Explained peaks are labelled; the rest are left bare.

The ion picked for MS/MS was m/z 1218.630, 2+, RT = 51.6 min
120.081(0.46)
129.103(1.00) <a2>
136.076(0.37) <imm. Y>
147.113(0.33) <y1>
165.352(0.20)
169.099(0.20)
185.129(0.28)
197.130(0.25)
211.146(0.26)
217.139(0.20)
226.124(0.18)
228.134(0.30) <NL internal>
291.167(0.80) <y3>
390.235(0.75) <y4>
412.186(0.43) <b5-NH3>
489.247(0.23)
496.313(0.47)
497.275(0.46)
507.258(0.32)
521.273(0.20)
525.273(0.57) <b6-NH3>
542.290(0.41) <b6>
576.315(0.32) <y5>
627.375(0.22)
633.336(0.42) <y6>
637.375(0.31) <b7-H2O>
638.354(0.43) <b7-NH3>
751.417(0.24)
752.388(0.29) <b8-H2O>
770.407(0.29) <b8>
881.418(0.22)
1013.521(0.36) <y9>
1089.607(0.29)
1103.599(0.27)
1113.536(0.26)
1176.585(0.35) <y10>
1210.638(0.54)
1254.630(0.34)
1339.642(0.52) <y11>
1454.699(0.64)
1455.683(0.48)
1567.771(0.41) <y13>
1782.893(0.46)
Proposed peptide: VGTGNLIDVLDYYH[+15.9949]NLGWVSGK
How sure: possible, 40%
Measured neutral mass: 2435.245 Da

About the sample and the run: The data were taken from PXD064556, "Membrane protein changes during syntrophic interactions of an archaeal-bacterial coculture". Organisms in this study: Nitratidesulfovibrio vulgaris str. Hildenborough and Methanococcus maripaludis S2. The study examines how membrane proteins change when the methanogenic archaeon Methanococcus maripaludis grows in syntrophic coculture with the bacterium Desulfovibrio vulgaris. Monocultures of each partner and cocultures were grown anaerobically in CCMA medium to stationary phase, in 5 biological replicates each, and analysed by label-free proteomics. Conditions of this sample: treatment: monoculture; material: whole cells; medium: CCMA medium, anaerobic, 37 °C; time: stationary phase. The protease used was trypsin. For these measurements the instrument was Orbitrap Exploris 480 and fragmentation was done by HCD.